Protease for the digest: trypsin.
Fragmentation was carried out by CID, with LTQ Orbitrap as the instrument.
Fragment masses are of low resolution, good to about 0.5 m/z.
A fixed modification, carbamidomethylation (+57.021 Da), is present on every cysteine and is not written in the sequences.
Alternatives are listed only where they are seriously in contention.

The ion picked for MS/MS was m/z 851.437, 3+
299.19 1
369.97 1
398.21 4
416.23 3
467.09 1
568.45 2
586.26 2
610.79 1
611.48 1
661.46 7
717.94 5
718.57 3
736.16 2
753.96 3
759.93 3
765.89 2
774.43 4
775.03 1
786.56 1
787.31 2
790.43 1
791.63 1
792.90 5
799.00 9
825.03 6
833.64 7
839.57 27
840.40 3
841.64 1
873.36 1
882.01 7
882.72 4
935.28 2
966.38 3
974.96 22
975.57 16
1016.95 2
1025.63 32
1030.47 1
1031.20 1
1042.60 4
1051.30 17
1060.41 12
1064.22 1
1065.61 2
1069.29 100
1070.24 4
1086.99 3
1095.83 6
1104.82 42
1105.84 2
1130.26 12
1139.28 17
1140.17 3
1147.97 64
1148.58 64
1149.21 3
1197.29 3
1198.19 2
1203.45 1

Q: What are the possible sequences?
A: TGVSASTWNTIITRESNWNSTVK
ID confidence: 0.99
Alternatives: none

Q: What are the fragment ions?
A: b5-H2O at 398.21 | b7-H2O at 586.26 | y11 2+ at 661.46 | y12 2+ at 717.94 | y13 2+ at 774.43 | y21 3+ at 799.00 | y14 2+ at 825.03 | y15 2+ at 882.01 | y16 2+ at 974.96 | y17 2+ at 1025.63 | b19-H2O 2+ at 1051.30 | b19 2+ or y18-H2O 2+ at 1060.41 | y18 2+ at 1069.29 | y19 2+ at 1104.82 | y20-H2O 2+ at 1139.28 | y20 2+ at 1147.97

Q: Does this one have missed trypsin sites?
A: missed=1; after R14.

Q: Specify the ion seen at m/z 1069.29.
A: The signal at m/z 1069.29 is annotated y18 2+: the last 18 residues (STWNTIITRESNWNSTVK), charge 2+.

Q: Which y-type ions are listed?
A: y11, y12, y13, y14, y15, y16, y17, y18, y19, y20 and y21.